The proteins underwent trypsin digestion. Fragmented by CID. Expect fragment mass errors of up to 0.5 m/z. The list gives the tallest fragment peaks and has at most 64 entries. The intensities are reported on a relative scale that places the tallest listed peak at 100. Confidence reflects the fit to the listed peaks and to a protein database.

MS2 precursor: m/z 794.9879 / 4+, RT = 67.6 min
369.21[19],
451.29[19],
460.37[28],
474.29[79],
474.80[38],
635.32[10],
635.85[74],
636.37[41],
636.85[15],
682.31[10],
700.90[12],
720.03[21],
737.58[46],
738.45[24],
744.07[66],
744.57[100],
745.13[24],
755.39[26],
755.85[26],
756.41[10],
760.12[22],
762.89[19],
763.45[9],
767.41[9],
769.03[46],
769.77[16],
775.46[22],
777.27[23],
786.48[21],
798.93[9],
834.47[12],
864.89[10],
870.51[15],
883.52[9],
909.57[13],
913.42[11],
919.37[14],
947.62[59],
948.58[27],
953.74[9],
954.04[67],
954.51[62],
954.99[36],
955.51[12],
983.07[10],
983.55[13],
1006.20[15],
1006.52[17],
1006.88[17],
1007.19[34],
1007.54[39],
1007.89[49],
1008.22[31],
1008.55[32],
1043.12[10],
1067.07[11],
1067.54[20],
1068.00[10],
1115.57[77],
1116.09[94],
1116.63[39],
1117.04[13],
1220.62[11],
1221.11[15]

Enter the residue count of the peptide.
19 amino acid residues.

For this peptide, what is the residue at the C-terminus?
Lysine [K].

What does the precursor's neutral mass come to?
Mass (neutral) 3175.922 Da, computed as (m/z − 1.00728) × 4.

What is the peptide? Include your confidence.
1. [TMTpro]-K[TMTpro]PLPPEPAAAPVSTSELK[TMTpro]K[TMTpro] (99%)

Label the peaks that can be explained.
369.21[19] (b1²⁺),
451.29[19] (y1),
460.37[28] (n/a),
474.29[79] (b3²⁺),
474.80[38] (n/a),
635.32[10] (n/a),
635.85[74] (b6²⁺),
636.37[41] (n/a),
636.85[15] (n/a),
682.31[10] (n/a),
700.90[12] (y7²⁺),
720.03[21] (b8²⁺),
737.58[46] (b1),
738.45[24] (b1 iso1),
744.07[66] (n/a),
744.57[100] (n/a),
745.13[24] (n/a),
755.39[26] (b9²⁺),
755.85[26] (n/a),
756.41[10] (n/a),
760.12[22] (n/a),
762.89[19] (n/a),
763.45[9] (n/a),
767.41[9] (n/a),
769.03[46] (n/a),
769.77[16] (n/a),
775.46[22] (n/a),
777.27[23] (n/a),
786.48[21] (n/a),
798.93[9] (y9²⁺),
834.47[12] (y10²⁺ or b2),
864.89[10] (n/a),
870.51[15] (y11²⁺),
883.52[9] (y2),
909.57[13] (n/a),
913.42[11] (n/a),
919.37[14] (n/a),
947.62[59] (b3),
948.58[27] (b3 iso1),
953.74[9] (n/a),
954.04[67] (y13²⁺),
954.51[62] (n/a),
954.99[36] (n/a),
955.51[12] (n/a),
983.07[10] (n/a),
983.55[13] (b14²⁺),
1006.20[15] (n/a),
1006.52[17] (n/a),
1006.88[17] (n/a),
1007.19[34] (n/a),
1007.54[39] (n/a),
1007.89[49] (n/a),
1008.22[31] (n/a),
1008.55[32] (n/a),
1043.12[10] (n/a),
1067.07[11] (n/a),
1067.54[20] (y15²⁺),
1068.00[10] (n/a),
1115.57[77] (n/a),
1116.09[94] (y16²⁺),
1116.63[39] (n/a),
1117.04[13] (n/a),
1220.62[11] (n/a),
1221.11[15] (y18²⁺)

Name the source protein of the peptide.
Tyrosine-protein kinase BTK (BTK, Q06187), residues 200 to 218.

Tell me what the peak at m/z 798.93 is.
The ion y9²⁺ accounts for m/z 798.93: the last 9 residues (PVSTSELKK), charge 2+.